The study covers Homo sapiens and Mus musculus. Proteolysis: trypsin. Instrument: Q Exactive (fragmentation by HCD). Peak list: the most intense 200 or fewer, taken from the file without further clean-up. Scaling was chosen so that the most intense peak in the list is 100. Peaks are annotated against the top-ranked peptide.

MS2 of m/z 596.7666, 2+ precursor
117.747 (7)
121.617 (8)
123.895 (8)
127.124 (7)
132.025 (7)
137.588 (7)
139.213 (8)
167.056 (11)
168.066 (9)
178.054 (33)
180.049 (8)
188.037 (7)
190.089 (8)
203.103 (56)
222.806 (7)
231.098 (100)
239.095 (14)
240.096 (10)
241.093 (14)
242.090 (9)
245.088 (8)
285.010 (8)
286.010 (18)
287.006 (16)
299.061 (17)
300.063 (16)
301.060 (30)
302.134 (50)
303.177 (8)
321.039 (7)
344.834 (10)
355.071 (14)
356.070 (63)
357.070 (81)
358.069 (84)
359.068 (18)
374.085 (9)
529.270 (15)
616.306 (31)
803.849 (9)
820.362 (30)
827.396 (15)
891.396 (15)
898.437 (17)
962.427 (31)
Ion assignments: 231.098 [b(2)], 203.103 [a(2)], 302.134 [b(3)], 616.306 [y(6)], 962.427 [y(10)], 820.362 [y(8)], 898.437 [y(10)-CH4SO], 529.270 [y(5)], 891.396 [y(9)], 827.396 [y(9)-CH4SO], 303.177 [y(3)]
Candidate: TEAAGM[+15.9949]SPEGAR, probability 99%
Modifications: oxidation on M6
Calculated mass: 1191.5190 Da
Bond coverage: 6 of 11
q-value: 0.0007
Protein match: VPS10 domain-containing receptor SorCS3 (Sorcs3, Q8VI51)
Residues: 100-111
Species: Mus musculus
Neutral mass: 1191.519 Da
Order taken from the database: T1-E2, G5-M6, P8-E9, G10-R12